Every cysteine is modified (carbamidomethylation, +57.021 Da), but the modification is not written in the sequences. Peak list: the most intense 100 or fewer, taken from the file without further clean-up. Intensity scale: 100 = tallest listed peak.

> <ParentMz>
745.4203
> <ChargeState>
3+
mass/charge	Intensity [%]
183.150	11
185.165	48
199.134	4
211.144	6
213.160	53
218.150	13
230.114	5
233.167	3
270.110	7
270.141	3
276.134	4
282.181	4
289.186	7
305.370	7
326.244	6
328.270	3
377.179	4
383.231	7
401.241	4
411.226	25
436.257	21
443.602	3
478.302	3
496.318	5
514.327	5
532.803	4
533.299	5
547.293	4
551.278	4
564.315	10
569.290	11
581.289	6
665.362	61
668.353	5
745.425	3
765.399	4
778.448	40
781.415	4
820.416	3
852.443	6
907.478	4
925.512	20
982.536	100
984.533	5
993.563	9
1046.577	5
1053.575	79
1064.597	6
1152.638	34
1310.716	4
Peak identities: y2 +AK = 218.15; y3 +A = 289.19; y4 +F = 436.26; y5 +Q = 564.32; y6 +T = 665.36; y7 +L = 778.45; y8 +F = 925.51; y9 +G = 982.54; y10 +A = 1053.58; y11 +V = 1152.64; y13 +SA = 1310.72; b2 +VL = 213.16; b3 +I = 326.24; b5 +ST = 514.33; y5-NH3 = 547.29; b5-H2O = 496.32; b10-H2O = 993.56; b11-H2O = 1064.60; a2 = 185.17; precursor(3+) = 745.43; int PL-CO = 183.15; int PL = 211.14; int TQ = 230.11; int QF = 276.13; int PLA = 282.18; int TPLA = 383.23; int PLAE = 411.23; int PLAESA = 569.29
Match: VLISTPLAESAVAGFLTQFAAK
Chance of being right: 99%
Mods: none | Chemical formula: C104H168N24O30 | Precursor error: +1.5 ppm | Share of listed intensity explained: 86% | Backbone bonds with an ion: 14 of 21 | Measured neutral mass: 2233.239 Da

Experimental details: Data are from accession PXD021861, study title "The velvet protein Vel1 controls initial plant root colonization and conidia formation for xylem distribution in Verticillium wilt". Sample source (organism): Verticillium dahliae JR2. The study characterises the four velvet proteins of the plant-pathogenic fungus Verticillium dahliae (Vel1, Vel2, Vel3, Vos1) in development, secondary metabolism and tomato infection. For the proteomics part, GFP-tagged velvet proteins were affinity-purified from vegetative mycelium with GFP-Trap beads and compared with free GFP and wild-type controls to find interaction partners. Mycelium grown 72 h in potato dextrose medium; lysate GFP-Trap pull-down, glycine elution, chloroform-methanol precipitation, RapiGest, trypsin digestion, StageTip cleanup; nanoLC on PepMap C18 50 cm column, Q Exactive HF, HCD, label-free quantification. The sample: strain: JR2; material: mycelium; medium: potato dextrose medium; time: 72 h growth; extract: GFP-Trap affinity pull-down. The sample was digested using trypsin. Spectrometer: Q Exactive HF. Fragment m/z values are singly charged equivalents where a charge could be assigned, and as recorded otherwise.